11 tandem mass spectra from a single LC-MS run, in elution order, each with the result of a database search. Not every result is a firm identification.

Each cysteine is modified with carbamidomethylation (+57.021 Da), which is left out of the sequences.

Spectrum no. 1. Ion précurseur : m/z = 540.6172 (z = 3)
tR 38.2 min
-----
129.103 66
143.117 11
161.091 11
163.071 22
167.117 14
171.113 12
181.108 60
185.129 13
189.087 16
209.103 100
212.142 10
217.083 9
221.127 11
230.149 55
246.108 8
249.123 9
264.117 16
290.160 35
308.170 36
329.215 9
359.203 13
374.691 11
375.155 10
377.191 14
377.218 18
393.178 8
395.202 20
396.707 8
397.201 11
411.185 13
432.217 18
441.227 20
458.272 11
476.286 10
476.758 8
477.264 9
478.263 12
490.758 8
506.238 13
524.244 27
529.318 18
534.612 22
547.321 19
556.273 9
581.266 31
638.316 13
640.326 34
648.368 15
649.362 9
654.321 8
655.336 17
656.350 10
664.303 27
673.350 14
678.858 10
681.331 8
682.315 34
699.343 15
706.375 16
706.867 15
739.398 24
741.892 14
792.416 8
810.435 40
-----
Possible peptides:
* HAVSEGTKAVTKFTSG (confidence 0.99)
PTMs: none
Calculated mass: 1618.8315 Da
Precursor mass error: -1.1 ppm
Explained intensity: 72%
Bond coverage: 13 of 15
Matched peaks: 143.12 -> int AV-CO | 161.09 -> int TS-CO | 163.07 -> y2 | 171.11 -> int AV | 181.11 -> a2 | 189.09 -> int TS | 209.10 -> b2 | 217.08 -> int SE | 221.13 -> int FT-CO | 230.15 -> int TK | 246.11 -> y3-H2O | 249.12 -> int FT | 264.12 -> y3 | 290.16 -> b3-H2O | 308.17 -> b3 | 329.22 -> int VTK | 377.19 -> b4-H2O | 377.22 -> int TKF | 393.18 -> y4-H2O | 395.20 -> b4 | 396.71 -> b8-H2O(2+) | 411.19 -> y4 | 432.22 -> b9-H2O(2+) | 441.23 -> b9(2+) | 476.29 -> int VTKF | 478.26 -> int TKFT | 490.76 -> b10(2+) | 506.24 -> b5-H2O | 524.24 -> b5 | 534.61 -> precursor-H2O(3+) | 581.27 -> b6 | 640.33 -> y6 | 654.32 -> a7 | 664.30 -> b7-H2O | 678.86 -> b13(2+) | 682.32 -> b7 | 706.38 -> y14(2+) | 739.40 -> y7 | 741.89 -> y15(2+) | 810.44 -> y8

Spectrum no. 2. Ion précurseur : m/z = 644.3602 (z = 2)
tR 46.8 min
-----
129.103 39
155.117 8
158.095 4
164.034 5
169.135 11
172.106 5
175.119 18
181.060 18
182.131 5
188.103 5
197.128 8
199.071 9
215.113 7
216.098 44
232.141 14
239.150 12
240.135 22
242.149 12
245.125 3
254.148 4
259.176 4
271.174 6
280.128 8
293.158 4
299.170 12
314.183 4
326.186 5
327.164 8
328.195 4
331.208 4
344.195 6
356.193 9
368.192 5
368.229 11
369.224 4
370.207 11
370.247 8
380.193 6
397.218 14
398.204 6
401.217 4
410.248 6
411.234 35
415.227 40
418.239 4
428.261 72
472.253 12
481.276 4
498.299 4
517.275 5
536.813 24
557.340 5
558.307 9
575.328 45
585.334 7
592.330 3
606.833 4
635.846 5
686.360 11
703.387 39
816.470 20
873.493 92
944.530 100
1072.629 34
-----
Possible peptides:
* SQKAGLQFPVGR (confidence 0.99)
PTMs: none
Calculated mass: 1286.7095 Da
Precursor mass error: -2.8 ppm
Explained intensity: 80%
Bond coverage: 10 of 11
Matched peaks: 158.10 -> y1-NH3 | 169.14 -> int PV-CO | 175.12 -> y1 | 188.10 -> a2 | 197.13 -> int PV | 199.07 -> b2-NH3 | 215.11 -> y2-NH3 | 216.10 -> b2 | 232.14 -> y2 | 242.15 -> int LQ | 254.15 -> int PVG | 299.17 -> int GLQ | 314.18 -> y3-NH3 | 326.19 -> b3-H2O | 327.16 -> b3-NH3 | 328.20 -> int QKA | 331.21 -> y3 | 344.20 -> b3 | 370.21 -> int AGLQ | 370.25 -> int KAGL | 397.22 -> b4-H2O | 398.20 -> b4-NH3 | 401.22 -> int FPVG | 410.25 -> y4-H2O | 411.23 -> y4-NH3 | 415.23 -> b4 | 428.26 -> y4 | 472.25 -> b5 | 536.81 -> y10(2+) | 557.34 -> a6 | 558.31 -> y5-NH3 | 575.33 -> y5 | 585.33 -> b6 | 592.33 -> y11-NH3(2+) | 635.85 -> precursor-NH3(2+) | 686.36 -> y6-NH3 | 703.39 -> y6 | 816.47 -> y7 | 873.49 -> y8 | 944.53 -> y9 | 1072.63 -> y10

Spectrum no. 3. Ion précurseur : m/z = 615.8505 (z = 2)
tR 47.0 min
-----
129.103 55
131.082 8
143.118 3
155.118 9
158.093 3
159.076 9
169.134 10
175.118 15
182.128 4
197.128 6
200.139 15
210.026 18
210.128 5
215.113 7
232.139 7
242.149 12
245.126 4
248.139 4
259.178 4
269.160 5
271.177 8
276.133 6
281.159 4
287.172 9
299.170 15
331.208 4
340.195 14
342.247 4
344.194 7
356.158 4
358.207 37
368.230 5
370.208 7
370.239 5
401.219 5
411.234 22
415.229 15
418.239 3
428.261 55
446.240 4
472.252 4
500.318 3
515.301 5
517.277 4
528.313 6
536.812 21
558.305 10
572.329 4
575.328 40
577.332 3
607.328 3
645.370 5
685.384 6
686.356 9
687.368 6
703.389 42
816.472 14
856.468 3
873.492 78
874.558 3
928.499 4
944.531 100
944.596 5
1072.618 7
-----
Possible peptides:
* SAKAGLQFPVGR (confidence 0.99)
PTMs: none
Calculated mass: 1229.6881 Da
Precursor mass error: -1.3 ppm
Explained intensity: 80%
Bond coverage: 11 of 11
Matched peaks: 131.08 -> a2 | 158.09 -> y1-NH3 | 159.08 -> b2 | 169.13 -> int PV-CO | 175.12 -> y1 | 197.13 -> int PV | 200.14 -> int AK | 215.11 -> y2-NH3 | 232.14 -> y2 | 242.15 -> int LQ | 245.13 -> int FP | 248.14 -> int QF-CO | 259.18 -> a3 | 269.16 -> b3-H2O | 271.18 -> int AKA | 276.13 -> int QF | 287.17 -> b3 | 299.17 -> int GLQ | 331.21 -> y3 | 340.20 -> b4-H2O | 344.19 -> int FPV | 358.21 -> b4 | 370.21 -> int AGLQ | 401.22 -> int FPVG | 411.23 -> y4-NH3 | 415.23 -> b5 | 428.26 -> y4 | 446.24 -> int GLQF | 472.25 -> int QFPV | 500.32 -> a6 | 528.31 -> b6 | 536.81 -> y10(2+) | 558.31 -> y5-NH3 | 572.33 -> y11(2+) | 575.33 -> y5 | 686.36 -> y6-NH3 | 703.39 -> y6 | 816.47 -> y7 | 856.47 -> y8-NH3 | 873.49 -> y8 | 944.53 -> y9 | 1072.62 -> y10

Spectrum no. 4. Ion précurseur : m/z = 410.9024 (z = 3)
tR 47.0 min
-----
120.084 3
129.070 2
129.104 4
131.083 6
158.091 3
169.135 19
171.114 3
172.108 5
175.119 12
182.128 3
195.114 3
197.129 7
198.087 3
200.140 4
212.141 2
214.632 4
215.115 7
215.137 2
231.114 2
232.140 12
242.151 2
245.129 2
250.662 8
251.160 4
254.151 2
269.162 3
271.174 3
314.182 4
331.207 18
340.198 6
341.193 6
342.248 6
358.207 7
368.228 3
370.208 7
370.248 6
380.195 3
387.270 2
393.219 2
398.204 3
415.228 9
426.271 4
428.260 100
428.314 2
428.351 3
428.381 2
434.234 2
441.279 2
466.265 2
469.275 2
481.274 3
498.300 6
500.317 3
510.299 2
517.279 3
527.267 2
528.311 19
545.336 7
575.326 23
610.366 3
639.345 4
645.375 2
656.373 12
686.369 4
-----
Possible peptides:
* SAKAGLQFPVGR (confidence 0.99)
PTMs: none
Calculated mass: 1229.6881 Da
Precursor mass error: -2.2 ppm
Explained intensity: 72%
Bond coverage: 8 of 11
Matched peaks: 131.08 -> a2 | 158.09 -> y1-NH3 | 169.14 -> int PV-CO | 171.11 -> int GL | 175.12 -> y1 | 197.13 -> int PV | 200.14 -> int AK | 214.63 -> y4(2+) | 215.12 -> y2-NH3 | 232.14 -> y2 | 242.15 -> int LQ | 245.13 -> int FP | 269.16 -> b3-H2O | 271.17 -> int AKA | 314.18 -> y3-NH3 | 331.21 -> y3 | 340.20 -> b4-H2O | 358.21 -> b4 | 370.21 -> int AGLQ | 393.22 -> b8-H2O(2+) | 398.20 -> b5-NH3 | 415.23 -> b5 | 428.26 -> y4 | 500.32 -> a6 | 510.30 -> b6-H2O | 528.31 -> b6 | 575.33 -> y5 | 639.35 -> b7-NH3 | 656.37 -> b7

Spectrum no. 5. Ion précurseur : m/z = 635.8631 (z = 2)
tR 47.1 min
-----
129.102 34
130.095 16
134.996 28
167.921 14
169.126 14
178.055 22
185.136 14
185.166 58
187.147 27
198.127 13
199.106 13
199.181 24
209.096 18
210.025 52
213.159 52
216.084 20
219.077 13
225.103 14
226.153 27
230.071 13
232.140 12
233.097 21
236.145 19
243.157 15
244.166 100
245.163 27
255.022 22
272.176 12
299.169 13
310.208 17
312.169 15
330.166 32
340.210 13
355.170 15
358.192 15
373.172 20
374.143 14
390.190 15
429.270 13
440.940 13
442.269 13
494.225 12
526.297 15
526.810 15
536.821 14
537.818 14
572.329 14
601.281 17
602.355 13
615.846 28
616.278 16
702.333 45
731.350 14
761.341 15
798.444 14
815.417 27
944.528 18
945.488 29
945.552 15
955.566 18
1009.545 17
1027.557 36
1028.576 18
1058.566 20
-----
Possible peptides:
* VLLTLDEKDPK (confidence 0.90)
PTMs: none
Calculated mass: 1269.7180 Da
Precursor mass error: -5.0 ppm
Explained intensity: 32%
Bond coverage: 4 of 10
Matched peaks: 129.10 -> y1-H2O | 185.17 -> a2 | 213.16 -> b2 | 226.15 -> y2-H2O | 244.17 -> y2 | 330.17 -> int TLD | 373.17 -> int DEK | 731.35 -> y6 | 945.49 -> y8 | 1009.55 -> b9-H2O | 1027.56 -> b9 | 1058.57 -> y9

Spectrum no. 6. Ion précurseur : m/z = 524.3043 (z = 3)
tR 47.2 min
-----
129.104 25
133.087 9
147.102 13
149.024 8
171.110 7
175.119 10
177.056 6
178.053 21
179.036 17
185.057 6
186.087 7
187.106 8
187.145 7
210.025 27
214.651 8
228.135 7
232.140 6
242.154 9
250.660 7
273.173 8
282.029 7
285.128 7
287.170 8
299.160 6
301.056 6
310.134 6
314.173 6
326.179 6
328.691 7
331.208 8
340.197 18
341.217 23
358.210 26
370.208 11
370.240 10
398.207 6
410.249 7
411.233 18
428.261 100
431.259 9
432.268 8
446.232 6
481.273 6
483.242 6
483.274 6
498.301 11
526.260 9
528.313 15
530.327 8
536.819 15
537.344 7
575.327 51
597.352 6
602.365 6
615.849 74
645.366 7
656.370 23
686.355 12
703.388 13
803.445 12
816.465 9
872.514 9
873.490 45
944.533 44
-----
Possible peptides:
* SAKAGLQFPVGRIAR (confidence 0.90)
PTMs: none
Calculated mass: 1569.9103 Da
Precursor mass error: -12.3 ppm
Explained intensity: 13%
Bond coverage: 6 of 14
Matched peaks: 175.12 -> y1 | 287.17 -> b3 | 328.69 -> b7(2+) | 340.20 -> b4-H2O | 358.21 -> b4 | 398.21 -> b5-NH3 | 528.31 -> b6 | 656.37 -> b7 | 803.45 -> b8

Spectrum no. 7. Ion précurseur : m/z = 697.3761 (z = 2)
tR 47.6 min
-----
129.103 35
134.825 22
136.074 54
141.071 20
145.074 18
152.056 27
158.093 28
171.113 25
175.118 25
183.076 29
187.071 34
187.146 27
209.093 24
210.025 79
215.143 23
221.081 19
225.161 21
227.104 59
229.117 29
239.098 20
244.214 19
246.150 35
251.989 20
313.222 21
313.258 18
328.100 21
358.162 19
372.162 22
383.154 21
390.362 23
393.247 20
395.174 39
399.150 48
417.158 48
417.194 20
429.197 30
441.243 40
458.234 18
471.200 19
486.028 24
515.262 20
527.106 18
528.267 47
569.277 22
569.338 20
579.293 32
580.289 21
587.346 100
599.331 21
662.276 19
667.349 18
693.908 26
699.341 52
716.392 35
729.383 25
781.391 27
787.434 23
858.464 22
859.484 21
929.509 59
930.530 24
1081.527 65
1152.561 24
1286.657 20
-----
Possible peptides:
* KIAPELYPYGSR (confidence 0.90)
PTMs: none
Calculated mass: 1392.7402 Da
Precursor mass error: -1.8 ppm
Explained intensity: 15%
Bond coverage: 4 of 11
Matched peaks: 136.07 -> immonium Y | 158.09 -> y1-NH3 | 175.12 -> y1 | 225.16 -> b2-NH3 | 313.22 -> b3 | 393.25 -> b4-NH3 | 579.29 -> y5 | 1081.53 -> y9 | 1152.56 -> y10

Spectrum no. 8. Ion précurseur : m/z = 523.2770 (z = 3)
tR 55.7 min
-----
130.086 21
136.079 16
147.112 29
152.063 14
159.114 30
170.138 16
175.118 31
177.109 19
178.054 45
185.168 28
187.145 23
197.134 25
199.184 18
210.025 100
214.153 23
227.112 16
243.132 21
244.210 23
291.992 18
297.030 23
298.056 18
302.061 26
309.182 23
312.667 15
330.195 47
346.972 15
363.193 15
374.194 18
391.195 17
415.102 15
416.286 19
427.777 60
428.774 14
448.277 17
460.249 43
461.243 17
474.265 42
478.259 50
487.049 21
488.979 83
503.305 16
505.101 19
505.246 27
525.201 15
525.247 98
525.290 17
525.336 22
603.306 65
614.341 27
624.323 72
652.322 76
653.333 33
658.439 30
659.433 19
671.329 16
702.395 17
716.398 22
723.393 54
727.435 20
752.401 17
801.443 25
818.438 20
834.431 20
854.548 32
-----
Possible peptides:
* SRGFGFVTLEANAAK (confidence 0.90)
PTMs: none
Calculated mass: 1566.8154 Da
Precursor mass error: -4.0 ppm
Explained intensity: 21%
Bond coverage: 6 of 14
Matched peaks: 130.09 -> y1-NH3 | 147.11 -> y1 | 227.11 -> b2-NH3 | 474.27 -> y5 | 505.25 -> b5 | 603.31 -> y6 | 624.32 -> a6 | 652.32 -> b6 | 716.40 -> y7 | 834.43 -> b8-H2O

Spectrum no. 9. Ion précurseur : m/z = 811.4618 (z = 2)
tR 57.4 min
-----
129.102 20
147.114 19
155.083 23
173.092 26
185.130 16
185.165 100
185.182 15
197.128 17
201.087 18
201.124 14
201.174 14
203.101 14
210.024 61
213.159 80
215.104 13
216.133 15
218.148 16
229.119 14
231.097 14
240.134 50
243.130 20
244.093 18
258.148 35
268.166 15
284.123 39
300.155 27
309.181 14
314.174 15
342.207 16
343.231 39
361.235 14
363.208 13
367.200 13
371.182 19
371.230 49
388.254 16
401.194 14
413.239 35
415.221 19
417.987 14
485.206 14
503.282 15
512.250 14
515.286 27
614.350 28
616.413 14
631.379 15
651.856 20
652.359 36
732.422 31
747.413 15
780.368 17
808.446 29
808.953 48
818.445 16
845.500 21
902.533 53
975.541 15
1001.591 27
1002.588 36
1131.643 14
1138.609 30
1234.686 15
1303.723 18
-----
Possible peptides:
* ISGLIYEETRTVLK (confidence 0.65)
Matched peaks: 129.10 -> y1-H2O | 147.11 -> y1 | 201.12 -> b2 | 240.13 -> b3-H2O | 258.15 -> b3 | 371.23 -> b4 | 616.41 -> y5 | 975.54 -> y8 | 1138.61 -> y9 | 1234.69 -> y10-NH3

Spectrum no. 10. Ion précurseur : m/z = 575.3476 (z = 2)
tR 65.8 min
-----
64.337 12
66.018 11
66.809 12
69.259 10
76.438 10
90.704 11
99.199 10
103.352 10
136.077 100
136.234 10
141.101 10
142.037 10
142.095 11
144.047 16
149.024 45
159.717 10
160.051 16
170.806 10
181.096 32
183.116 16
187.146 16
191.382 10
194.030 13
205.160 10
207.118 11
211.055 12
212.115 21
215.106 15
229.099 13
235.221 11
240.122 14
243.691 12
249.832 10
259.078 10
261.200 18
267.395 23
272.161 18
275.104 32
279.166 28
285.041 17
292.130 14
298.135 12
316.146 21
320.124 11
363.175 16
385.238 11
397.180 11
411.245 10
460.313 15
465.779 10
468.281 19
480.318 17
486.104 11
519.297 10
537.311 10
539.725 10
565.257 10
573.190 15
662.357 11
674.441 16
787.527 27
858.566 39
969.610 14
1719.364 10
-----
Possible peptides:
* YQALLTSILK (confidence 0.75)
Matched peaks: 136.08 -> immonium Y | 275.10 -> b2-NH3 | 292.13 -> b2 | 460.31 -> y4 | 674.44 -> y6 | 787.53 -> y7 | 858.57 -> y8

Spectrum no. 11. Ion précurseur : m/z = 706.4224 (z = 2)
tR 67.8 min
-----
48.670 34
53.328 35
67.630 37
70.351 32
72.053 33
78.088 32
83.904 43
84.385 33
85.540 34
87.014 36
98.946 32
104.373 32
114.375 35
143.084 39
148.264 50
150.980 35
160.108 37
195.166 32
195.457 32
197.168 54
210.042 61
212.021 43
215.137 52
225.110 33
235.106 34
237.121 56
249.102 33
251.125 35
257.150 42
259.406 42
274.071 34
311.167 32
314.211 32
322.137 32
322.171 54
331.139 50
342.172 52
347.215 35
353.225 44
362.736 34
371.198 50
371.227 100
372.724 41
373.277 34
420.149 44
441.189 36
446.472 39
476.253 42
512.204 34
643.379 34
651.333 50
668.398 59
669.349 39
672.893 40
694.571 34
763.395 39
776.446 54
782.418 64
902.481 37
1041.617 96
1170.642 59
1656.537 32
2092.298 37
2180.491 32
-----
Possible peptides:
* KLEPLSLEELLK (confidence 0.85)
PTMs: none
Calculated mass: 1410.8334 Da
Precursor mass error: -2.2 ppm
Explained intensity: 16%
Bond coverage: 4 of 11
Matched peaks: 353.23 -> b3-H2O | 371.23 -> b3 | 372.72 -> y6(2+) | 373.28 -> y3 | 668.40 -> b6 | 1041.62 -> y9 | 1170.64 -> y10

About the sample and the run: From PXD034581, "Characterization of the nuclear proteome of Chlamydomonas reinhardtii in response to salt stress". Taxonomy: Chlamydomonas reinhardtii. The study examines how the green alga Chlamydomonas reinhardtii adapts to moderate salt stress, which raises neutral lipid content without slowing growth. Exponential-phase cultures were given 0.1 M NaCl or plain TAP medium for 24 hours, and the nuclear proteome was compared in three biological replicates per condition. Nuclei isolated and nuclear proteins extracted (CelLytic PN kit); DTT reduction, iodoacetamide alkylation, trypsin digestion, C18 STAGE-tip desalting; nanoLC (Acquity, BEH130 C18, 85 min gradient) with CaptiveSpray on a Q-TOF maXis 3G, LC-MS/MS. Digestion of the proteins employed trypsin. MS instrument: maXis.